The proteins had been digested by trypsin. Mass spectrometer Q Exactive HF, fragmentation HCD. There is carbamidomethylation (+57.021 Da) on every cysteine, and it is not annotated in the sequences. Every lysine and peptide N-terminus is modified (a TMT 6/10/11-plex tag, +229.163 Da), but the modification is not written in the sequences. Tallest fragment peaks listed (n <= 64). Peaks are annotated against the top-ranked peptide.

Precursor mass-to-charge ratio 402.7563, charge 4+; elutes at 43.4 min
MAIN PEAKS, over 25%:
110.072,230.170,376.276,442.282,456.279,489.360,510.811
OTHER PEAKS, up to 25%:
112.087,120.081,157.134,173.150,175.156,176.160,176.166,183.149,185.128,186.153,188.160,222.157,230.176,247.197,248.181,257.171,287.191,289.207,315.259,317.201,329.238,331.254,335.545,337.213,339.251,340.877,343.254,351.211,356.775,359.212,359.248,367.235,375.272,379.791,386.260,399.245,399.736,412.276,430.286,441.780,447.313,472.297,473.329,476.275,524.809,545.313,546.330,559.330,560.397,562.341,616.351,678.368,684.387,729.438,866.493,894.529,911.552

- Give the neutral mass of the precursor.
  1606.996 Da, the result of (m/z minus 1.00728) times 4.

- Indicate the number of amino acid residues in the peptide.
  The peptide has 10 residues.

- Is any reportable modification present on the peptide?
  No modifications to list.

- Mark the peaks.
  376.276 -> y1 +K | 489.360 -> y2 +L | 560.397 -> y3 +A | 343.254 -> b1 +L | 430.286 -> b2 +S | 545.313 -> b3 +D | 351.211 -> b4(2+) +R | 399.736 -> b5(2+) +P | 911.552 -> b6 +L | 456.279 -> b6(2+) | 524.809 -> b7(2+) +H | 359.248 -> y1-NH3 | 412.276 -> b2-H2O | 684.387 -> b4-NH3 | 894.529 -> b6-NH3 | 315.259 -> a1 | 157.134 -> internal AL-CO | 185.128 -> internal AL | 110.072 -> immonium H | 112.087 -> immonium R-NH3 | 230.170 -> whole tag

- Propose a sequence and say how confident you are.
  LSDRPLHALK
Confidence: 99%

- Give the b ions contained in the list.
  b1, b2, b3, b4, b5, b6 and b7.

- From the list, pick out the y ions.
  y1, y2 and y3.